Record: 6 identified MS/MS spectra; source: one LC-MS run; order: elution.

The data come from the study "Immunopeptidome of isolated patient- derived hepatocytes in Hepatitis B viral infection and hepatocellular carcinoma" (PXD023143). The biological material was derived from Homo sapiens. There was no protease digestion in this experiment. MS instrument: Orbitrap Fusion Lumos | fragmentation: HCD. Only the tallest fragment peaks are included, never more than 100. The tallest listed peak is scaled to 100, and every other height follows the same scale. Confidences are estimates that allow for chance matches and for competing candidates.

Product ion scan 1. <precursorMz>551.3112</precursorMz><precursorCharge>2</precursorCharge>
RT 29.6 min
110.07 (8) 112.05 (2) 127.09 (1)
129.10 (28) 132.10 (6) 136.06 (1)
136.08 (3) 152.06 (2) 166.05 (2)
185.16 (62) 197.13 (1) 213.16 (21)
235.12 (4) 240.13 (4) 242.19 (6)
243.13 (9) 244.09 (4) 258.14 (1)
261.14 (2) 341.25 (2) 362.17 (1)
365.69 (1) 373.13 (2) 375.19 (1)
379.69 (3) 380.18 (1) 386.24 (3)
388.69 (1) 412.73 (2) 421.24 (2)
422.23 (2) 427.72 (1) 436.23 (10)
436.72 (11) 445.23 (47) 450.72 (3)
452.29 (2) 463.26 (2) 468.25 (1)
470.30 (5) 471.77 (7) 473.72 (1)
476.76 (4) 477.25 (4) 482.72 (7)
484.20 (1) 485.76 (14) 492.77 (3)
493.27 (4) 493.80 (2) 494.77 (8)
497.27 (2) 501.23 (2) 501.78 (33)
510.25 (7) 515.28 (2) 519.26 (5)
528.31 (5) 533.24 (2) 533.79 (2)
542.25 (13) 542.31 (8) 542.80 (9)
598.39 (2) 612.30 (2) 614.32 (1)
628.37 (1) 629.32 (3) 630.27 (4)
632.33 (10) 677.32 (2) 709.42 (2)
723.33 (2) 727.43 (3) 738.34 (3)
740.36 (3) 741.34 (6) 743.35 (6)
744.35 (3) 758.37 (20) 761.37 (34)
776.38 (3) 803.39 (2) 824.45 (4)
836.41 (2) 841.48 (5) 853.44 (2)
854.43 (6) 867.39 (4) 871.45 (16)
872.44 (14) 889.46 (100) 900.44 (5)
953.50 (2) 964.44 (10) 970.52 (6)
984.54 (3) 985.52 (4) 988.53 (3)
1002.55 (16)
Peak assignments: 132.10 -> y1+, 261.14 -> y2+, 375.19 -> y3+, 632.33 -> y5+, 761.37 -> y6+, 889.46 -> y7+, 445.23 -> y7++, 1002.55 -> y8+, 501.78 -> y8++, 213.16 -> b2+, 341.25 -> b3+, 470.30 -> b4+, 598.39 -> b5+, 727.43 -> b6+, 841.48 -> b7+, 421.24 -> b7++, 970.52 -> b8+, 485.76 -> b8++, 243.13 -> y2-H2O+, 614.32 -> y5-H2O+, 743.35 -> y6-H2O+, 744.35 -> y6-NH3+, 871.45 -> y7-H2O+, 872.44 -> y7-NH3+, 436.23 -> y7-H2O++, 436.72 -> y7-NH3++, 984.54 -> y8-H2O+, 985.52 -> y8-NH3+, 492.77 -> y8-H2O++, 493.27 -> y8-NH3++, 452.29 -> b4-H2O+, 709.42 -> b6-H2O+, 824.45 -> b7-NH3+, 412.73 -> b7-NH3++, 476.76 -> b8-H2O++, 477.25 -> b8-NH3++, 185.16 -> a2+, 542.31 -> p-H2O++, 542.80 -> p-NH3++, 240.13 -> KE-H2O internal, 242.19 -> LK internal, 244.09 -> EN internal, 258.14 -> KE internal, 373.13 -> ENE internal, 386.24 -> KEK internal, 501.23 -> EKEN internal, 515.28 -> KEKE internal
Candidate: VLKEKENEL
Probability: 99%
Share of listed intensity explained: 70%
Protein match: Kinectin (KTN1, Q86UP2)
Location: 934-942

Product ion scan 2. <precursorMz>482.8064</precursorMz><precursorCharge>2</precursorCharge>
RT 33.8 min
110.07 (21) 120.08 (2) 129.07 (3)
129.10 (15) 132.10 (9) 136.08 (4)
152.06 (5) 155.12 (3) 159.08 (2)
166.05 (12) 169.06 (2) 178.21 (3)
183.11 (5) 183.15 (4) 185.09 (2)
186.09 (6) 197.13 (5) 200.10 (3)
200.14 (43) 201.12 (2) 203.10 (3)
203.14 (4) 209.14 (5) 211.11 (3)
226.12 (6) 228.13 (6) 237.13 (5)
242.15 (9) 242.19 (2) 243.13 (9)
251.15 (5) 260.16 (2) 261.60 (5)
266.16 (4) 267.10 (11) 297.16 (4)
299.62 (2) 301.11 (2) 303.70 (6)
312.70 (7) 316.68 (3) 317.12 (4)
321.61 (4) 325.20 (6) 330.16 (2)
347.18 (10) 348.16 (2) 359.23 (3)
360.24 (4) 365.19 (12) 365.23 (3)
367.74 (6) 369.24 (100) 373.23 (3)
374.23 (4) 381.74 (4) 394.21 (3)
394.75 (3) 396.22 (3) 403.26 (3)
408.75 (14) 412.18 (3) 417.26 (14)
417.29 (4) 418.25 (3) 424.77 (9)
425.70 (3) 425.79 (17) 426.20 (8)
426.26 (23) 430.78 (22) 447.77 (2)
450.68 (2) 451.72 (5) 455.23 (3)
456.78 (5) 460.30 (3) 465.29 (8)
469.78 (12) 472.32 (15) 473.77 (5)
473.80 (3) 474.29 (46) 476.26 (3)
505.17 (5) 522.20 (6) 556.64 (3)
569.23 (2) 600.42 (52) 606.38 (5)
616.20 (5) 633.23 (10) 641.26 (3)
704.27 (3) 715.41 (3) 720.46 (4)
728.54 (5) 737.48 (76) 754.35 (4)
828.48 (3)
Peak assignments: 132.10 -> y1+, 203.14 -> y2+, 472.32 -> y4+, 600.42 -> y5+, 737.48 -> y6+, 369.24 -> y6++, 425.79 -> y7++, 228.13 -> b2+, 365.19 -> b3+, 325.20 -> b5++, 381.74 -> b6++, 417.26 -> b7++, 720.46 -> y6-NH3+, 211.11 -> b2-NH3+, 347.18 -> b3-H2O+, 348.16 -> b3-NH3+, 476.26 -> b4-NH3+, 316.68 -> b5-NH3++, 373.23 -> b6-NH3++, 408.75 -> b7-NH3++, 200.14 -> a2+, 473.80 -> p-H2O++, 474.29 -> p-NH3++, 251.15 -> LH internal, 266.16 -> HK internal, 110.07 -> imm. H
Candidate: NLHKRIAL
Probability: 99%
Share of listed intensity explained: 56%

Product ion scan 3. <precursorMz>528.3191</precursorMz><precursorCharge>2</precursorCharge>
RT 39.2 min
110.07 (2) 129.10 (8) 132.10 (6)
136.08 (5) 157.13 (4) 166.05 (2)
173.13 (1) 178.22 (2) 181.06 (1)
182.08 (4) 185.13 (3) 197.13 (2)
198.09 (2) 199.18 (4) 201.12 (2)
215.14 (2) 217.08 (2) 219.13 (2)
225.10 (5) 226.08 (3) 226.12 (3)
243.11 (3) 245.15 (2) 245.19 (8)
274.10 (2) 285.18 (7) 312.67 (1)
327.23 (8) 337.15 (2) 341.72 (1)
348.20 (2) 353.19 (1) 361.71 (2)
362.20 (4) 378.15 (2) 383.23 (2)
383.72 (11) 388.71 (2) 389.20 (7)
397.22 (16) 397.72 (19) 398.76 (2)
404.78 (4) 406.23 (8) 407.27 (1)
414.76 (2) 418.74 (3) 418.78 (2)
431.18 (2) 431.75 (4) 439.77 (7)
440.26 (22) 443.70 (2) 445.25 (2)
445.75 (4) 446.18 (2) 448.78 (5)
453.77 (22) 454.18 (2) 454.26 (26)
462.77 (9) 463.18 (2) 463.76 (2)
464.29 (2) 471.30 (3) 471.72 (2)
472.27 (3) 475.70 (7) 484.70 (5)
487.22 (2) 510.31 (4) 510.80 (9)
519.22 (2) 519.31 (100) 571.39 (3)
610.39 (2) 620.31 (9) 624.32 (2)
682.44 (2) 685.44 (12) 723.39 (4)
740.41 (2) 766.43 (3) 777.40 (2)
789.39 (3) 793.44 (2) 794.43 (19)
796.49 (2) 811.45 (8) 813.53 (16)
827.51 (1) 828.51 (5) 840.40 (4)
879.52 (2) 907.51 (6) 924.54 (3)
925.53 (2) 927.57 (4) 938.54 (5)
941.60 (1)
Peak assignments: 132.10 -> y1+, 245.19 -> y2+, 571.39 -> y5+, 685.44 -> y6+, 813.53 -> y7+, 407.27 -> y7++, 927.57 -> y8+, 464.29 -> y8++, 243.11 -> b2+, 740.41 -> b6+, 811.45 -> b7+, 406.23 -> b7++, 924.54 -> b8+, 462.77 -> b8++, 398.76 -> y7-NH3++, 225.10 -> b2-H2O+, 226.08 -> b2-NH3+, 353.19 -> b3-H2O+, 624.32 -> b5-NH3+, 312.67 -> b5-NH3++, 723.39 -> b6-NH3+, 361.71 -> b6-H2O++, 362.20 -> b6-NH3++, 793.44 -> b7-H2O+, 794.43 -> b7-NH3+, 397.22 -> b7-H2O++, 397.72 -> b7-NH3++, 907.51 -> b8-NH3+, 453.77 -> b8-H2O++, 454.26 -> b8-NH3++, 519.31 -> p-H2O++, 157.13 -> AI-CO internal, 185.13 -> AI internal
Candidate: QNKNRVAIL
Probability: 99%
Share of listed intensity explained: 58%
Protein match: SOSS complex subunit C (INIP, Q9NRY2)
Location: 11-19

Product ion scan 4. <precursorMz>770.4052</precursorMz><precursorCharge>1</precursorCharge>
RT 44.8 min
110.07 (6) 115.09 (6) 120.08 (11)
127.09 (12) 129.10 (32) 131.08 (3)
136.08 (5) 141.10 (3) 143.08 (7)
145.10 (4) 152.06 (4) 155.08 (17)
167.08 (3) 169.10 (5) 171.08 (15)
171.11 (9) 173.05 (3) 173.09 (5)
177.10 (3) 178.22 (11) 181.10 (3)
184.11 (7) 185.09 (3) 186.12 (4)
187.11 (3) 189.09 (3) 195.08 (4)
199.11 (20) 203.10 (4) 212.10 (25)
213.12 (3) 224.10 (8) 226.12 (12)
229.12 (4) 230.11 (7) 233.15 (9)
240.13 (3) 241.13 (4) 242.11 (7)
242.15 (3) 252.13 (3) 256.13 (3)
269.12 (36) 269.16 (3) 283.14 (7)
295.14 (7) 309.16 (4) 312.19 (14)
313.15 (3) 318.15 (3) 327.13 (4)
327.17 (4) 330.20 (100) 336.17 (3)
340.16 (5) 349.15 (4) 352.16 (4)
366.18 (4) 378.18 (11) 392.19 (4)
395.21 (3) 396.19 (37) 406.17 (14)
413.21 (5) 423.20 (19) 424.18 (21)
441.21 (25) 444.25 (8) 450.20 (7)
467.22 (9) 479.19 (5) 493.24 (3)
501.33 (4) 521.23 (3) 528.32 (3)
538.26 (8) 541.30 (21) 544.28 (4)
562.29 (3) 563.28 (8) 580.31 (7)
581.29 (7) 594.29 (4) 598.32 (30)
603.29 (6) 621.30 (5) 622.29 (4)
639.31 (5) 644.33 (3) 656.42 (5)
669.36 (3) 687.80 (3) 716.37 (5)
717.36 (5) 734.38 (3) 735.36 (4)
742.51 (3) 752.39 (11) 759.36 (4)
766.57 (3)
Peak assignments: 233.15 -> y2+, 330.20 -> y3+, 444.25 -> y4+, 541.30 -> y5+, 598.32 -> y6+, 669.36 -> y7+, 173.09 -> b2+, 230.11 -> b3+, 327.17 -> b4+, 441.21 -> b5+, 538.26 -> b6+, 639.31 -> b7+, 312.19 -> y3-H2O+, 580.31 -> y6-H2O+, 581.29 -> y6-NH3+, 309.16 -> b4-H2O+, 423.20 -> b5-H2O+, 424.18 -> b5-NH3+, 521.23 -> b6-NH3+, 621.30 -> b7-H2O+, 622.29 -> b7-NH3+, 145.10 -> a2+, 413.21 -> a5+, 752.39 -> p-H2O+, 226.12 -> AGP internal, 269.12 -> GPN internal, 295.14 -> NPT-H2O internal, 313.15 -> NPT internal, 340.16 -> AGPN internal, 366.18 -> GPNP internal
Candidate: TAGPNPTL
Probability: 99%
Share of listed intensity explained: 46%
Protein match: Homeobox protein TGIF1 (TGIF1, Q15583)
Location: 274-281

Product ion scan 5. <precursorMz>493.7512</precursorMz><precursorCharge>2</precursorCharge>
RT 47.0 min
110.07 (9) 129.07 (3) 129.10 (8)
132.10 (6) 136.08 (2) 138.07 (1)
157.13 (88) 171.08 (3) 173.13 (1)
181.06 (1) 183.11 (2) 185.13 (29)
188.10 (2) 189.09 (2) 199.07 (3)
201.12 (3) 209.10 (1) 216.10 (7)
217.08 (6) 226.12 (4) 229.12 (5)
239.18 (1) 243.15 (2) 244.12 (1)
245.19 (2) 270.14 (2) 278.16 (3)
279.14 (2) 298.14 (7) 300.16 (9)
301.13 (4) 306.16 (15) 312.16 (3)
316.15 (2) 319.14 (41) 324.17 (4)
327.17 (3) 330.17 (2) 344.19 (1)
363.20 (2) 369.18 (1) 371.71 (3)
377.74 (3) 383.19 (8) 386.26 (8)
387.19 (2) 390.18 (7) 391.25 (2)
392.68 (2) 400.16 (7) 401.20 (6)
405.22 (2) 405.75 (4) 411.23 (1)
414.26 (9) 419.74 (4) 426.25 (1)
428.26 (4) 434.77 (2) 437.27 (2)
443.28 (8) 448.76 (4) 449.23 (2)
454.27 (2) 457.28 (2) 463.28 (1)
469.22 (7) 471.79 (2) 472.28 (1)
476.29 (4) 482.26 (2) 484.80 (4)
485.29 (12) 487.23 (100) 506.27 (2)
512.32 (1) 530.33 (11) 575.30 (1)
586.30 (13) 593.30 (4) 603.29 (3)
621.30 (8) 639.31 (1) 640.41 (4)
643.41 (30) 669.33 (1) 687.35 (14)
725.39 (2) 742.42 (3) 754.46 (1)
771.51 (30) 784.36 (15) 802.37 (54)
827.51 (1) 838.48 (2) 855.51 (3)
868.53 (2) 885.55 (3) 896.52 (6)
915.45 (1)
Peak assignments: 319.14 -> y2+, 390.18 -> y3+, 487.23 -> y4+, 244.12 -> y4++, 586.30 -> y5+, 687.35 -> y6+, 802.37 -> y7+, 915.45 -> y8+, 185.13 -> b2+, 300.16 -> b3+, 401.20 -> b4+, 301.13 -> y2-H2O+, 469.22 -> y4-H2O+, 669.33 -> y6-H2O+, 784.36 -> y7-H2O+, 392.68 -> y7-H2O++, 449.23 -> y8-H2O++, 383.19 -> b4-H2O+, 482.26 -> b5-H2O+, 157.13 -> a2+, 173.13 -> TV-CO internal, 183.11 -> TV-H2O internal, 189.09 -> DT-CO internal, 199.07 -> DT-H2O internal, 201.12 -> TV internal, 209.10 -> AH internal, 217.08 -> DT internal, 229.12 -> LD internal, 298.14 -> DTV-H2O internal, 306.16 -> PAH internal, 312.16 -> LDT-H2O internal, 316.15 -> DTV internal, 330.17 -> LDT internal, 405.22 -> VPAH internal, 110.07 -> imm. H, 136.08 -> imm. Y
Candidate: ALDTVPAHY
Probability: 99%
Share of listed intensity explained: 63%
Protein match: 6-phosphofructo-2-kinase/fructose-2,6-bisphosphatase 1 (PFKFB1, P16118)
Location: 463-471

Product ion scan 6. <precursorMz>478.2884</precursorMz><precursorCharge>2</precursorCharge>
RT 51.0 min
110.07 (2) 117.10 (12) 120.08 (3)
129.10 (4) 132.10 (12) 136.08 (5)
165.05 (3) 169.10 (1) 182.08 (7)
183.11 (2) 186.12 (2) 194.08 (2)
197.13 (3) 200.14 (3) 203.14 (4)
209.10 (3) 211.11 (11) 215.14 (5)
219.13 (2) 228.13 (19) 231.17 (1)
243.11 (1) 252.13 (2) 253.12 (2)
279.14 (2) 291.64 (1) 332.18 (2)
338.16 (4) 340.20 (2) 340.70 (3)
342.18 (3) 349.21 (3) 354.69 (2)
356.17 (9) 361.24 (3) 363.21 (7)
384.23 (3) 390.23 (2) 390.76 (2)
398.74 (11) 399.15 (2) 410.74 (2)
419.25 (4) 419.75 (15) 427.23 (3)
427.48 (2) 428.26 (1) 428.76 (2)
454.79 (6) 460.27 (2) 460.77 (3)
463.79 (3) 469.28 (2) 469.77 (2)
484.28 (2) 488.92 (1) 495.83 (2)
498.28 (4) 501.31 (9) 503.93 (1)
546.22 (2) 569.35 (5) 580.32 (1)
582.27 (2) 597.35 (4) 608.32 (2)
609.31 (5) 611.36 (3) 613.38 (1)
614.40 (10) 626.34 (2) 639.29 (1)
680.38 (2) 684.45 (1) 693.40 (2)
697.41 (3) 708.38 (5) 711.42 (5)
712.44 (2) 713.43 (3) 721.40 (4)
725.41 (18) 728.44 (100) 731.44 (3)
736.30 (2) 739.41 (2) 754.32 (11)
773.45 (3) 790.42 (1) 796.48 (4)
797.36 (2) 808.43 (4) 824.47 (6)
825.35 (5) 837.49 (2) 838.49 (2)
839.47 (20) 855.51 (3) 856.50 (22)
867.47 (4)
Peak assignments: 132.10 -> y1+, 231.17 -> y2+, 501.31 -> y4+, 614.40 -> y5+, 728.44 -> y6+, 856.50 -> y7+, 428.76 -> y7++, 228.13 -> b2+, 342.18 -> b3+, 611.36 -> b5+, 725.41 -> b6+, 363.21 -> b6++, 824.47 -> b7+, 484.28 -> y4-NH3+, 711.42 -> y6-NH3+, 839.47 -> y7-NH3+, 211.11 -> b2-NH3+, 708.38 -> b6-NH3+, 354.69 -> b6-NH3++, 200.14 -> a2+, 697.41 -> a6+, 796.48 -> a7+, 469.28 -> p-H2O++, 469.77 -> p-NH3++, 243.11 -> QN internal, 384.23 -> NIR internal, 498.28 -> NIRN internal
Candidate: VQNIRNVL
Probability: 99%
Share of listed intensity explained: 53%